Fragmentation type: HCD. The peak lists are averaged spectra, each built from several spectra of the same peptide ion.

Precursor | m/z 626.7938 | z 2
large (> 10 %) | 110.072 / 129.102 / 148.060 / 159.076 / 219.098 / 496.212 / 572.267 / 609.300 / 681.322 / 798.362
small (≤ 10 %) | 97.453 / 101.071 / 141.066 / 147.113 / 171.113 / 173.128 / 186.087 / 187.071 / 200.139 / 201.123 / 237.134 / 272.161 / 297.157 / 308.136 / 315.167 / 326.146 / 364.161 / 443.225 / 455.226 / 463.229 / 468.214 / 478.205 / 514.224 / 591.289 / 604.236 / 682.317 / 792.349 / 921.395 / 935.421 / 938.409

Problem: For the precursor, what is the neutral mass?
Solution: Evaluating 2 × (m/z − 1.00728) gives 1251.573 Da.

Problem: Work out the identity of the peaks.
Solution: 148.060 [y1 +E], 219.098 [y2 +A], 455.226 [y4 +HV], 681.322 [y6 +PE], 187.071 [b2 +N(+0.98)A], 315.167 [b3 +K], 443.225 [b4 +Q], 572.267 [b5 +E], 798.362 [b7 +PE], 935.421 [b8 +H], 468.214 [b8 2+], 792.349 [y7-H2O], 921.395 [y8-NH3], 297.157 [b3-H2O], 159.076 [a2], 171.113 [int. VA], 200.139 [int. AK], 237.134 [int. HV], 364.161 [int. PEH], 463.229 [int. PEHV], 101.071 [immonium Q], 110.072 [immonium H], 682.317 [y6 13C]

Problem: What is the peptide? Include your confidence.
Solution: N(+0.98)AKQEPEHVAE [0.99]

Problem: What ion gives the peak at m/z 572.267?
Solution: m/z 572.267 represents b5, namely the first 5 residues (NAKQE), charge 1+.

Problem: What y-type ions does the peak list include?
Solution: y1, y2, y4 and y6.

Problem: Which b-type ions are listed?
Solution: b2, b3, b4, b5, b7 and b8.